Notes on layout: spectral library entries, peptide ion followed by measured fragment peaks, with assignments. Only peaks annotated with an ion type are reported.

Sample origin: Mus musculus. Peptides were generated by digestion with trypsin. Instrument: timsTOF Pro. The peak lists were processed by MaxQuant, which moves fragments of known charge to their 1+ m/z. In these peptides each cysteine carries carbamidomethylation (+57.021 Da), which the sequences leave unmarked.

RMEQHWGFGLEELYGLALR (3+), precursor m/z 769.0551
333.142 3 b5-NH3++
341.657 3 b5++
529.340 15 y5
532.296 3 y9++
565.254 7 b9++
654.309 4 a5
682.306 29 b5
686.321 4 b11++
692.404 25 y6
805.492 10 y7
807.384 12 b13++
812.433 3 y14++
925.405 18 b7
934.538 24 y8
1000.477 4 b17-H2O++
1063.591 7 y9
1072.481 14 b8
1176.661 7 y10
1233.685 3 y11
1437.754 3 y13
1500.662 32 b12
2018.003 4 y17
2305.153 100 precursor
Confidence: 0.99